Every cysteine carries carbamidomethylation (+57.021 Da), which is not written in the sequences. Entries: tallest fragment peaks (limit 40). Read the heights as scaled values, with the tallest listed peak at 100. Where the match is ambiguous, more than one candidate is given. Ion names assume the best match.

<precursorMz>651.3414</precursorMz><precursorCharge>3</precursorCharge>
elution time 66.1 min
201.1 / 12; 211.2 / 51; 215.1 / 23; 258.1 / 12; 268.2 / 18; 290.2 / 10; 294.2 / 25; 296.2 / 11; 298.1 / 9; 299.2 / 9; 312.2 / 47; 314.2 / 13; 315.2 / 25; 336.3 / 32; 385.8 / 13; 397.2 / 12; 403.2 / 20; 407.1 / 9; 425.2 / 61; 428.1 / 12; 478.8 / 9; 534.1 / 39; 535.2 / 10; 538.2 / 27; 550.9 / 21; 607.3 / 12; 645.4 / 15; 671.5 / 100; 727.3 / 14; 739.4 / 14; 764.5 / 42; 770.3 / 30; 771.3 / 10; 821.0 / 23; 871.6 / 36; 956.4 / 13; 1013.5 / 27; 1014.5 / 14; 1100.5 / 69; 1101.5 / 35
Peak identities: 290.2: y(2)+ +DR | 403.2: y(3)+ +L | 534.1: y(4)+ +M | 336.3: y(5)++ +H | 770.3: y(6)+ +V | 385.8: y(6)++ | 956.4: y(7)+ +W | 478.8: y(7)++ | 1013.5: y(8)+ +G | 1100.5: y(9)+ +S | 550.9: y(9)++ | 607.3: y(10)++ +I | 764.5: y(13)++ +GQE | 821.0: y(14)++ +L | 871.6: y(15)++ +T | 211.2: b(2)+ +PL | 312.2: b(3)+ +T | 425.2: b(4)+ +L | 739.4: b(7)+ +GQE | 294.2: b(3)-H2O+ | 407.1: b(4)-H2O+ | 397.2: a(4)+ | 671.5: y(5)+ or y(11)++ | 645.4: precursor-H2O+++ | 535.2: y(4)+ isotope | 771.3: y(6)+ isotope | 1014.5: y(8)+ isotope | 1101.5: y(9)+ isotope
First choice: PLTLGQEISGWVHMLDR
Confidence: 0.99
Formula: C87H138N24O25S
Calculated mass: 1950.9986 Da
Matched intensity: 81%
Backbone bonds with an ion: 12 of 16
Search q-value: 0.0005
Protein match: Fumarate hydratase class II (fumC, P07343)
Taxon: Bacillus subtilis
Neutral mass: 1951.002 Da
Specificity: one end was not made by the enzyme
Order taken from the database: P1-L2, G5-E7, D16-R17

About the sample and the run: Sample: Bacillus subtilis subsp. subtilis NCIB 3610 = ATCC 6051 = DSM 10. Enzyme: trypsin. The experiment used HCD for fragmentation. Fragment m/z values are accurate only to about 0.5.